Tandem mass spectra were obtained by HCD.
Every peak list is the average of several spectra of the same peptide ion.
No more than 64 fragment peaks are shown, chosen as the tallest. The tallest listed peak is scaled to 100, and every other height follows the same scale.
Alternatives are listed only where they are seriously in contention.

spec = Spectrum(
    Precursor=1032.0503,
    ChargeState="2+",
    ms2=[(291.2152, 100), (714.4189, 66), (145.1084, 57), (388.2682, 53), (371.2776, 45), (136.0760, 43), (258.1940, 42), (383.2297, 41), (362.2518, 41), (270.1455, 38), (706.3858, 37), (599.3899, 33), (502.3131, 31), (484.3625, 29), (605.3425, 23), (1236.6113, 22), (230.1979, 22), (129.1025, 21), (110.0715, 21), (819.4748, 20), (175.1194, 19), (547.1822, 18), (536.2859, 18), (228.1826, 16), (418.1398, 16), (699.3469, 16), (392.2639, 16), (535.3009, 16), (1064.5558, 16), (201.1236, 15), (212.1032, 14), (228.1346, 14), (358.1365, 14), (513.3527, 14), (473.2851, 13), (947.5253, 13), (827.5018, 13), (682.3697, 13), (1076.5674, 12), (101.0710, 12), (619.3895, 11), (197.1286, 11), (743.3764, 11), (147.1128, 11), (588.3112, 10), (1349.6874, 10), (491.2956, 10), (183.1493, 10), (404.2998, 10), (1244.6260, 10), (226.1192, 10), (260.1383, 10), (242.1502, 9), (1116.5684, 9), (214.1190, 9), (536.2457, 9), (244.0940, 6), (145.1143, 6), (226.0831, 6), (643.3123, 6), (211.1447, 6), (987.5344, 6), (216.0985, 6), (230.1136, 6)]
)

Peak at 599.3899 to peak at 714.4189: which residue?
The residue matching the gap of 115.0290 is aspartate (D), residue mass 115.0269.

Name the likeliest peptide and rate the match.
[iTRAQ4plex]-ILIDDIC[Carbamidomethyl]EQITNEAK[iTRAQ4plex] (0.99)

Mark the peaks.
- y(1) +K[iTRAQ4plex], 291.2152
- y(2) +A, 362.2518
- y(3) +E, 491.2956
- y(4) +N, 605.3425
- y(5) +T, 706.3858
- y(6) +I, 819.4748
- y(7) +Q, 947.5253
- y(8) +E, 1076.5674
- y(9) +C[Carbamidomethyl], 1236.6113
- y(10) +I, 1349.6874
- b(1) +[iTRAQ4plex]-I, 258.1940
- b(2) +L, 371.2776
- b(3) +I, 484.3625
- b(4) +D, 599.3899
- b(5) +D, 714.4189
- b(6) +I, 827.5018
- b(7) +C[Carbamidomethyl], 987.5344
- b(8) +E, 1116.5684
- b(9) +Q, 1244.6260
- y(3)-H2O, 473.2851
- y(4)-NH3, 588.3112
- a(1), 230.1979
- int. TN, 216.0985
- int. NE-H2O, 226.0831
- int. QI, 242.1502
- int. NE, 244.0940
- int. C[Carbamidomethyl]EQ, 418.1398
- Q immonium, 101.0710
- tag ion, 145.1084